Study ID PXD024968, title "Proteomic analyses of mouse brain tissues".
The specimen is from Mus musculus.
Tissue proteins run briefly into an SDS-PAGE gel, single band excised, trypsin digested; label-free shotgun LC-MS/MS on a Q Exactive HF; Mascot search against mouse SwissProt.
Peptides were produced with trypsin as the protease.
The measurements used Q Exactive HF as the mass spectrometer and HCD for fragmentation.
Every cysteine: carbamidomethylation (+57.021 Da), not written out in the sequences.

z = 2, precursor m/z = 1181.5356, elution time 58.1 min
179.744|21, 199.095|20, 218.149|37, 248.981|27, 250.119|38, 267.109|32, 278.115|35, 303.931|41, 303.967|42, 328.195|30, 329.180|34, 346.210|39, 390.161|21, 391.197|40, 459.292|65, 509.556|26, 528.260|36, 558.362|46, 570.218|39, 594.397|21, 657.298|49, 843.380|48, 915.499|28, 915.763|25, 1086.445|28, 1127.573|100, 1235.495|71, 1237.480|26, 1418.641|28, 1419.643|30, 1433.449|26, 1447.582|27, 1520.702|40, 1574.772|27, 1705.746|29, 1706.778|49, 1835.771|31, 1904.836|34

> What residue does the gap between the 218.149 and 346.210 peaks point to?
The step is 128.061; glutamine (Q) has residue mass 128.059 and matches it.

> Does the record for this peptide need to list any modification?
The answer is no.

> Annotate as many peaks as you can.
218.149 = y2 +AK; 346.210 = y3 +Q; 459.292 = y4 +I; 558.362 = y5 +V; 915.499 = y8 +QND; 1127.573 = y10 +PD; 1418.641 = y12 +CM; 1705.746 = y14 +WT; 278.115 = b2 +NY; 391.197 = b3 +L; 528.260 = b4 +H; 657.298 = b5 +E; 843.380 = b6 +W; 1235.495 = b9 +TCM; 1447.582 = b11 +PD; 328.195 = y3-H2O; 329.180 = y3-NH3; 1086.445 = b8-H2O; 250.119 = a2; 267.109 = int(HE); 570.218 = int(PDQND); 1419.643 = y12 isotope

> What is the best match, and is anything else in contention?
NYLHEWTCMPDQNDVIQAK
Assignment confidence: very strong

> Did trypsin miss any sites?
It has none.

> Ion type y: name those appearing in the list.
y2, y3, y4, y5, y8, y10, y12 and y14.

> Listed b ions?
b2, b3, b4, b5, b6, b9 and b11.